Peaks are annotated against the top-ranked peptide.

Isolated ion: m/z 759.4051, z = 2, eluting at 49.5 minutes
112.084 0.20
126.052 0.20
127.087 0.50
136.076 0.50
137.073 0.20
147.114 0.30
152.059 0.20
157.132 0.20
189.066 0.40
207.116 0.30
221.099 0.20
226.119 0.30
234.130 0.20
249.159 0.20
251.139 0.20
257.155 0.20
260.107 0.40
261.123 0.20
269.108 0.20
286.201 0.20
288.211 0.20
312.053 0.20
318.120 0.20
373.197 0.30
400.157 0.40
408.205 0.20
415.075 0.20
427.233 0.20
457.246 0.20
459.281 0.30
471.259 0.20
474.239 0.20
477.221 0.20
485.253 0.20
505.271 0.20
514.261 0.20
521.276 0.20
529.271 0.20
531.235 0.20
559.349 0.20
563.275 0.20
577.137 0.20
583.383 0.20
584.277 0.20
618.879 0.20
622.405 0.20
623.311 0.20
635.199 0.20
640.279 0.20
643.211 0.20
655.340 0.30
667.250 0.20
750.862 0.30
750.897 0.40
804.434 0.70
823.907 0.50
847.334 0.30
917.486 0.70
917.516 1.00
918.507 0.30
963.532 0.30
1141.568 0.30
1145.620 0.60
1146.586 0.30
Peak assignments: 189.066 (b2+), 260.107 (b3+), 288.211 (y2+), 373.197 (b4+), 457.246 (y4-NH3+), 750.897 (precursor-NH3++), 804.434 (y8+), 917.516 (y9+), 918.507 (y9+ iso1), 1145.620 (y11+)
Proposed sequence: MGAIEVLTGTAGEIR
Certainty: 90%
Modified residues: none
Formula: C64H112N18O22S
Calculated monoisotopic mass: 1516.7919 Da
Mass error: +2.4 ppm
Explained intensity: 25%
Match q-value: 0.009

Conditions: Source organism: Cannabis sativa. Conditions of this sample: material: hypocotyl; treatment: control. The proteins had been digested by trypsin. Acquisition: CID on TripleTOF 6600.